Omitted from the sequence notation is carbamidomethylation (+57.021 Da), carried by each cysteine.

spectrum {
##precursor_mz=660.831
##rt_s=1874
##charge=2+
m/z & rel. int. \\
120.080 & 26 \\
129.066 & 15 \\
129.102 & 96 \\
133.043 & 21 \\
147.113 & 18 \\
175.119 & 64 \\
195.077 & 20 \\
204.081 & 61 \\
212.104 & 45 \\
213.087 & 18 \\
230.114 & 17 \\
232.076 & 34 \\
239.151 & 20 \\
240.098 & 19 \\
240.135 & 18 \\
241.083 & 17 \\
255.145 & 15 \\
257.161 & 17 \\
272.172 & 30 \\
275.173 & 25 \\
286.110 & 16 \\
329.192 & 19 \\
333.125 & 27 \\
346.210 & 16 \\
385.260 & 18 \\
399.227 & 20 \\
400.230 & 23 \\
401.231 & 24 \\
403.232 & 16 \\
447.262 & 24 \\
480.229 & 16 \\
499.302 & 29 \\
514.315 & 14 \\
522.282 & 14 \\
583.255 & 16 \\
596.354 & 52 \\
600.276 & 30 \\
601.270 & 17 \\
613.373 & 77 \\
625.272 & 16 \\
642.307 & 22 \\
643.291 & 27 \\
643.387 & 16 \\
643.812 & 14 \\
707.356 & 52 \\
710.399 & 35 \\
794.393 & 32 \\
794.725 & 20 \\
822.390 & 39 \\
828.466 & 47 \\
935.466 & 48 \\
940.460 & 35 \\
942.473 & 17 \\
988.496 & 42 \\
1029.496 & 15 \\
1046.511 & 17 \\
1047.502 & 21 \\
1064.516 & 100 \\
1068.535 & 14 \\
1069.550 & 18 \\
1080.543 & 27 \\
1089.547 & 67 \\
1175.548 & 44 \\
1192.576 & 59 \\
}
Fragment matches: 175.119 [y1 +R]; 480.229 [y4 +SSM]; 707.356 [y6 +LN]; 822.390 [y7 +D]; 935.466 [y8 +L]; 1064.516 [y9 +E]; 1192.576 [y10 +Q]; 257.161 [b2 +KQ]; 499.302 [b4 +EL]; 1046.511 [y9-H2O]; 1047.502 [y9-NH3]; 1175.548 [y10-NH3]; 239.151 [b2-H2O]; 240.135 [b2-NH3]
Likeliest peptide: KQELDLNSSMR, 99%
Chemical formula: C53H93N17O20S | Calculated monoisotopic mass: 1319.6503 Da | Matched intensity: 28% | Cleavages seen: 7 of 10 | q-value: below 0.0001

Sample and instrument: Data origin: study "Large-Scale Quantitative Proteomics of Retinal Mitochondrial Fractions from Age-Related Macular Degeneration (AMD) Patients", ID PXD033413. The material is from Homo sapiens. The sample: material: retinal pigment epithelium, organelle-enriched fraction; clinical group: early AMD (Minnesota Grading System stage 2). Proteins were digested with trypsin. Acquisition instrument: Orbitrap Fusion Lumos.